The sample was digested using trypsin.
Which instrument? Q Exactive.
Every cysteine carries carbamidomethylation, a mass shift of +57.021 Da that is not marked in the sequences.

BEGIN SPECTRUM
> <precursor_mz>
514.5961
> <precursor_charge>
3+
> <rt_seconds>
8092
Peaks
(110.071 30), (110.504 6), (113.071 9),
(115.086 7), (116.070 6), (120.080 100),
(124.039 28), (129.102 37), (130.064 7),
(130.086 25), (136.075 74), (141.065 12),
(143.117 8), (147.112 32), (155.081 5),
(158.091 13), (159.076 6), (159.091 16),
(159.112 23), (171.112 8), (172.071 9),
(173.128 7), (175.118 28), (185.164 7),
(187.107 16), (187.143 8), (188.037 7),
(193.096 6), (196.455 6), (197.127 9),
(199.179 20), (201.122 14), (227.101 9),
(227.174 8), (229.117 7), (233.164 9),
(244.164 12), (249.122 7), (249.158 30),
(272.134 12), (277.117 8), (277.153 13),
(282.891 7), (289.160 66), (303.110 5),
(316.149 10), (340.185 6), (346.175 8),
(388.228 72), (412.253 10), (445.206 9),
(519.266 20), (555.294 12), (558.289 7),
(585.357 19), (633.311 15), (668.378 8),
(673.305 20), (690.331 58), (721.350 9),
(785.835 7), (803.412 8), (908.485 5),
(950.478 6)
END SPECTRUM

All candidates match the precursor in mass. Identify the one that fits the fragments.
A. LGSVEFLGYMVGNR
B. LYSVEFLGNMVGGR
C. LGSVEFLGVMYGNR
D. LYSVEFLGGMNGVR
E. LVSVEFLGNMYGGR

Best fit: B
Match counts for b and y ions: 3 for A, 9 for B, 3 for C, 6 for D and 2 for E.

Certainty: 0.99
Identified fragments: {"Imm-F": 120.080, "Imm-Y": 136.075, "int(LG-CO)": 143.117, "y(1)-NH3+": 158.091, "int(SV-CO)": 159.112, "int(LG)": 171.112, "int(GN)": 172.071, "y(1)+": 175.118, "int(SV)": 187.107, "int(VE-CO)": 201.122, "int(VE)": 229.117, "int(EF-CO)": 249.122, "a(2)+": 249.158, "y(3)-NH3+": 272.134, "int(EF)": 277.117, "b(2)+": 277.153, "y(3)+": 289.160, "int(GNM)": 303.110, "int(SVE)": 316.149, "b(3)-H2O+": 346.175, "y(4)+": 388.228, "y(5)+": 519.266, "y(6)+": 633.311, "y(7)-NH3+": 673.305, "y(7)+": 690.331, "b(6)-H2O+": 721.350, "y(8)+": 803.412, "y(9)+": 950.478}